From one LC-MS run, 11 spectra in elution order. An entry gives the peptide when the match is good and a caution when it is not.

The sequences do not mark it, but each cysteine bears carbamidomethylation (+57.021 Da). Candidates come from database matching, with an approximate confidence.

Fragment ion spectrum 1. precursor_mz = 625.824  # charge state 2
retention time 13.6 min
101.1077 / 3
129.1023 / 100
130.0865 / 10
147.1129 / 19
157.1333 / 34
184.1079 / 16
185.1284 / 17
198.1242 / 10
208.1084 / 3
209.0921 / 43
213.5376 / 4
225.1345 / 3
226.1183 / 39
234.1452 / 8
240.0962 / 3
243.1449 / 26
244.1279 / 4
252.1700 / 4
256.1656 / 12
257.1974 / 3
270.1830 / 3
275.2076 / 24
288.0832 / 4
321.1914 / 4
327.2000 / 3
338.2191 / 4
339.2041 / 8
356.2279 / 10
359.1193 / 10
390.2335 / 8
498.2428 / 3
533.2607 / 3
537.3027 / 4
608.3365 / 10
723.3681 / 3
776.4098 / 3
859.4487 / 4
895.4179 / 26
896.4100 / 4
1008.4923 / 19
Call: AIAAM[+15.9949]GDKIESK as its M+1 isotope (90%)
Formula: C52H92N14O19S
Bond coverage: 6 of 11
Order not fixed by the main ion series: A1-I2, G6-E10
Explained peaks: y1-H2O (129.1023); a2 (157.1333); y1 (147.1129); b2 (185.1284); b3 (256.1656); y1-NH3 (130.0865); y2 (234.1452); y8-CH4SO (859.4487); y10++ (533.2607); K immonium (101.1077); y7 (776.4098); b4 (327.2000)

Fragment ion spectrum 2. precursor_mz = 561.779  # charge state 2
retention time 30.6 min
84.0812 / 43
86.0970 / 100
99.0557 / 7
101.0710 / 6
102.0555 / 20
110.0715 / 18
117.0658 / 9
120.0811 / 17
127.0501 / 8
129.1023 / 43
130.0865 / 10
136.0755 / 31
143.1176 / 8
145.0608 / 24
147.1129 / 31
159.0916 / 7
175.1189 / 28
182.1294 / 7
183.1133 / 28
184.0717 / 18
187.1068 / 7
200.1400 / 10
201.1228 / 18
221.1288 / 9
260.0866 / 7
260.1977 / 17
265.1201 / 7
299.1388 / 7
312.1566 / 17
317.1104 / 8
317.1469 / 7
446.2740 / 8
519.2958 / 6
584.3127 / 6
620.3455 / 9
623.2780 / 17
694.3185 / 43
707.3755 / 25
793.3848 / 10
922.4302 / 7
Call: LSEVASE[+14.0157]MSR (85%)
Formula: C45H79N13O18S
Bond coverage: 5 of 9
Protein match: Replicative DNA helicase (SAMN04488557_3983, A0A1I7NWA2)
Order not fixed by the main ion series: L1-S2, S6-S9
Explained peaks: L/I immonium (86.0970); y6 (694.3185); y1 (175.1189); b2-H2O (183.1133); E immonium (102.0555); b2 (201.1228); y5 (623.2780); b3-H2O (312.1566); y7 (793.3848); y8 (922.4302)

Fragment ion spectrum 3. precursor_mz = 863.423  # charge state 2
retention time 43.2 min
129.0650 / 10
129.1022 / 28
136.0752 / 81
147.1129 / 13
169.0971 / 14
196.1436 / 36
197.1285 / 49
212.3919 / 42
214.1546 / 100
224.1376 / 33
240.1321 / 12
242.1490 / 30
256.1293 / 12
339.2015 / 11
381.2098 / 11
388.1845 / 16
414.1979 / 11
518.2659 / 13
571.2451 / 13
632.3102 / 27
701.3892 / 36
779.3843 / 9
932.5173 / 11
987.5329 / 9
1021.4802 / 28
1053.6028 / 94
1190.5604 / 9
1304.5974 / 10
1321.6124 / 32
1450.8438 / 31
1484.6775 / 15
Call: QLYGGSVNQFNH[+15.9949]AFK (50%)
Explained peaks: a2 (214.1546); Y immonium (136.0752); b2-H2O (224.1376); y12 (1321.6124); b2 (242.1490); y1-H2O (129.1022); y8 (1021.4802); y5 (632.3102); b3-NH3 (388.1845); y13 (1484.6775); y1 (147.1129); y4 (518.2659); y12-NH3 (1304.5974); b11-H2O (1190.5604); y6 (779.3843)

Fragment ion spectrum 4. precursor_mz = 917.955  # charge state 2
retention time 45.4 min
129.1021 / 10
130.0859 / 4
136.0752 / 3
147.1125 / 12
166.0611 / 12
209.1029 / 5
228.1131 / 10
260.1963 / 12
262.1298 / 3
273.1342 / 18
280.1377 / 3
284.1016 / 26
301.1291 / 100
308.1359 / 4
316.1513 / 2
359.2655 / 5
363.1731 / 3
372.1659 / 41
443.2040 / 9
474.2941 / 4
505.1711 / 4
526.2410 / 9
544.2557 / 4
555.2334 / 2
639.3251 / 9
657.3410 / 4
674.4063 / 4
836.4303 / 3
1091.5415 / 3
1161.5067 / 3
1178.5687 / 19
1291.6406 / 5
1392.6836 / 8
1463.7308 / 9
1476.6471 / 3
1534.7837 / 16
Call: no confident match

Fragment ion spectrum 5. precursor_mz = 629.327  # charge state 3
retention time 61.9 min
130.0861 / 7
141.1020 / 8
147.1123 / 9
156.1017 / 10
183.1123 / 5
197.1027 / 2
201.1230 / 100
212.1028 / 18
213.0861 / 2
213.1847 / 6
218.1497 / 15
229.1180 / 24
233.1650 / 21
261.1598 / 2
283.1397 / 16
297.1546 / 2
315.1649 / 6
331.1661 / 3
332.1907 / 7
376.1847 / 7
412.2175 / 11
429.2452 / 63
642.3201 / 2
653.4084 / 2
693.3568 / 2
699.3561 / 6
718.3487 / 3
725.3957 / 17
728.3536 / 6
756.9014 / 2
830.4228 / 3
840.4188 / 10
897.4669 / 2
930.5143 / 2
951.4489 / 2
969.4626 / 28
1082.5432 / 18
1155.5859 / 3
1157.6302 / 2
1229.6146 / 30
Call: DIFIEN[+0.9840]GRIVDPSPNAK (90%)
Formula: C83H132N22O28
Bond coverage: 8 of 16
Order not fixed by the main ion series: D1-I2, E5-V10, D11-S13
Explained peaks: a2 (201.1230); y4 (429.2452); b2 (229.1180); int(IF-CO) (233.1650); int(PN) (212.1028); int(PNA) (283.1397); y2 (218.1497); y4-NH3 (412.2175); y1 (147.1123); y1-NH3 (130.0861); y3 (332.1907); b3 (376.1847); y3-NH3 (315.1649); y13++ (699.3561); y7 (728.3536); int(IF) (261.1598); int(DP) (213.0861)

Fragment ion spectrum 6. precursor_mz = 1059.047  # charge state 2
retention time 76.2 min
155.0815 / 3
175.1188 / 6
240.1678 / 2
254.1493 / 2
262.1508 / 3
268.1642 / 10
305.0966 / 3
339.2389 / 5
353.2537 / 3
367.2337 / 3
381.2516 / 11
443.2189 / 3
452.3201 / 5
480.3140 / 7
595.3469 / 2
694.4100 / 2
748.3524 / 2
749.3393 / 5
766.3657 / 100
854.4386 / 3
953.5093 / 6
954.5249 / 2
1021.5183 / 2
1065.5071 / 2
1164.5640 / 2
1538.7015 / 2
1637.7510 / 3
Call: unassigned

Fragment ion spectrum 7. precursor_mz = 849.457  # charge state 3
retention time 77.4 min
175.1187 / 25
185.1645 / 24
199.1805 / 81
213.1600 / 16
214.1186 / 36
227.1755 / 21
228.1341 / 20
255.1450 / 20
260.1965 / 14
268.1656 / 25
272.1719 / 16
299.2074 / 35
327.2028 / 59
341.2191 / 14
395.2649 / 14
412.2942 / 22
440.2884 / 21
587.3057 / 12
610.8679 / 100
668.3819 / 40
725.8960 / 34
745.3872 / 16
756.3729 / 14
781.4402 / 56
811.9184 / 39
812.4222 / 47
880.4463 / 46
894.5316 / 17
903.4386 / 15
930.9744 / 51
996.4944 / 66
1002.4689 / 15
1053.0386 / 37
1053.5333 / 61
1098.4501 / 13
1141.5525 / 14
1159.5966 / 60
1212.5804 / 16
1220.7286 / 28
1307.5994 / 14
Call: LIGGVIMTHGDDDGLRLPPMIAPR as its M+2 isotope (99%)
Formula: C111H186N32O32S2
Bond coverage: 13 of 23
Order not fixed by the main ion series: M7-T8, G10-D11, G14-R16, P18-A22
Explained peaks: y11++ (610.8679); a2 (199.1805); y18++ (996.4944); y19++ isotope (1053.5333); y22++ (1159.5966); int(IGGV) (327.2028); y7 (781.4402); y15++ isotope (812.4222); y16++ (880.4463); y12++ (668.3819); y15++ (811.9184); y19++ (1053.0386); int(GGV) (214.1186); y13++ (725.8960); y11 (1220.7286); y1 (175.1187); int(VI-CO) (185.1645); a5 (412.2942); b5 (440.2884); b2 (227.1755); int(IGG) (228.1341); y2-NH3 (255.1450); y8 (894.5316); int(VI) (213.1600); y2 (272.1719); b4 (341.2191)

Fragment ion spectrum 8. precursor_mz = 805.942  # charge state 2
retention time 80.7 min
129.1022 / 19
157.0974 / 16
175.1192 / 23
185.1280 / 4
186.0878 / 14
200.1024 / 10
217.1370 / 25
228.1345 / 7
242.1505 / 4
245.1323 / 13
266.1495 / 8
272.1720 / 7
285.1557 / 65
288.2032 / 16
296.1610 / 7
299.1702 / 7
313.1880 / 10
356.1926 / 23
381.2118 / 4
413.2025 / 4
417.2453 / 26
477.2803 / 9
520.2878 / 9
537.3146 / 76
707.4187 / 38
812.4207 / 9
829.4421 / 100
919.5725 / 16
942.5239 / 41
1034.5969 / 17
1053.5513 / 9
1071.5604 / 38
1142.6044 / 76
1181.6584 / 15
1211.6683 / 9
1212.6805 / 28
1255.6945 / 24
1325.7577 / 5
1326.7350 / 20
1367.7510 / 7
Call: not identified

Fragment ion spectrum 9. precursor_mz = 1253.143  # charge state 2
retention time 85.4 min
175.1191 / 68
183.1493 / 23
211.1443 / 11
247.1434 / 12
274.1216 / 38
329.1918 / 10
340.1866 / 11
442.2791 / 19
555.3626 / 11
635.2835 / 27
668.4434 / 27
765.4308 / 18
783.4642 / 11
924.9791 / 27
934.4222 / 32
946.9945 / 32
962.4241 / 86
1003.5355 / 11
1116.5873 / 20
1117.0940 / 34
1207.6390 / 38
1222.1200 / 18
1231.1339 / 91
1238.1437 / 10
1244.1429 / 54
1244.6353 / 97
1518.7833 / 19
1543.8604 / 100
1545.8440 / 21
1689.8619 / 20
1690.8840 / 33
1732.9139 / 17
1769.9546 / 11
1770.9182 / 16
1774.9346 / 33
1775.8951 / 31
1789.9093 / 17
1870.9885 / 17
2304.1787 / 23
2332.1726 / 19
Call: ICPIETPEGPNIGLINSLATFAR and a sodium ion in place of a proton (+21.982 Da), position not fixed by the fragments (40%)
Explained peaks: y15 (1543.8604); p-NH3++ (1244.6353); b8 (962.4241); y1 (175.1191); p-H2O++ (1244.1429); b2 (274.1216); y21++ isotope (1117.0940); b5 (635.2835); int(PI-CO) (183.1493); y21++ (1116.5873); y7 (765.4308); y18 (1870.9885); int(PI) (211.1443); y17 (1769.9546)

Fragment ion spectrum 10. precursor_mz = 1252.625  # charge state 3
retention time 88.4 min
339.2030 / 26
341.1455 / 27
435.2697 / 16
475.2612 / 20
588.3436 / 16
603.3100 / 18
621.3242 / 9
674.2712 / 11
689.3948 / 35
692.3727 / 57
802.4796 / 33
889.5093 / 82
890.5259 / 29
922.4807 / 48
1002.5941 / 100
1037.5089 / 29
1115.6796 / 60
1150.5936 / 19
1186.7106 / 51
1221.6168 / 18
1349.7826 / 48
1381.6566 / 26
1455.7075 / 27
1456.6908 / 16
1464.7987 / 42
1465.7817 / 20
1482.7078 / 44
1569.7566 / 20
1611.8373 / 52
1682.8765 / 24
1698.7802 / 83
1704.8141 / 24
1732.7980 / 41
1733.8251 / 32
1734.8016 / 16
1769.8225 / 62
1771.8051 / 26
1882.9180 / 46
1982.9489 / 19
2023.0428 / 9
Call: GLSVIQGDADRDLDNYPDQAFDYAILSLTIQATR as its M+1 isotope (90%)
Formula: C164H256N44O57
Bond coverage: 14 of 33
Protein match: Methionine biosynthesis protein MetW (SAMN04488557_2756, A0A1I7NQ06)
Order not fixed by the main ion series: G1-D14, P17-F21, A32-R34
Explained peaks: y9 (1002.5941); y8 (889.5093); y10 (1115.6796); y11 (1186.7106); y12 (1349.7826); y13 (1464.7987); b16 (1732.7980); y6 (689.3948); y7 (802.4796); b14 (1455.7075); int(PDQ) (341.1455); b4-H2O (339.2030); b31++ (1704.8141); y4 (475.2612); b15 (1569.7566); y20++ (1150.5936); y5 (588.3436); y18 (2023.0428)

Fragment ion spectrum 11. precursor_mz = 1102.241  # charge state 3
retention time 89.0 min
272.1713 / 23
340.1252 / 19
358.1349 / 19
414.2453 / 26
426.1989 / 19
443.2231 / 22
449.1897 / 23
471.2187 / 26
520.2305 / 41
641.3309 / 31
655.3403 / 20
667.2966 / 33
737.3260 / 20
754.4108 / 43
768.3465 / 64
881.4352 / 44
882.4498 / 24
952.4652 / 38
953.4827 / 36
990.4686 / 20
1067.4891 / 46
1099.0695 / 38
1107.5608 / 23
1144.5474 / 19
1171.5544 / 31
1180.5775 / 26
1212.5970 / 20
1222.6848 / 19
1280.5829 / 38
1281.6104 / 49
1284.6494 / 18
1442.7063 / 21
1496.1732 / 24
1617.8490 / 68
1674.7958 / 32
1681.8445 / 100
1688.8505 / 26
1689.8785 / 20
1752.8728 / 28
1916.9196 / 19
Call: GGGGEIVALLGTGSAFYAPAASAISMAESYLKDK as its M+2 isotope (90%)
Formula: C147H232N36O48S
Bond coverage: 11 of 33
Protein match: Malate dehydrogenase (mdh, A0A1I7NSB6)
Order not fixed by the main ion series: G1-E5, V7-A8, L10-Y17, P19-A21, S22-A23, S25-M26, E28-K34
Explained peaks: y16 (1681.8445); y9-NH3 (1067.4891); b9 (754.4108); y8 (953.4827); b8 (641.3309); y10 (1171.5544); y17 (1752.8728); b6 (471.2187); y7 (882.4498); a6 (443.2231); y13 (1442.7063); b5 (358.1349); b5-H2O (340.1252); y11 (1284.6494)

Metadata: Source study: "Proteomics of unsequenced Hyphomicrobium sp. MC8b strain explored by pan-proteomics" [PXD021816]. The sample under study is from Hyphomicrobium sp. MC8b. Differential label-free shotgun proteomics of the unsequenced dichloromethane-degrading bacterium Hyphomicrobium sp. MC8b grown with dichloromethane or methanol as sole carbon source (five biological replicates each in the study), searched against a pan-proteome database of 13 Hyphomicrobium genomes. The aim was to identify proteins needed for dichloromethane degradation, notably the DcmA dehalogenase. The digestion used trypsin. Mass spectrometer: Q Exactive HF.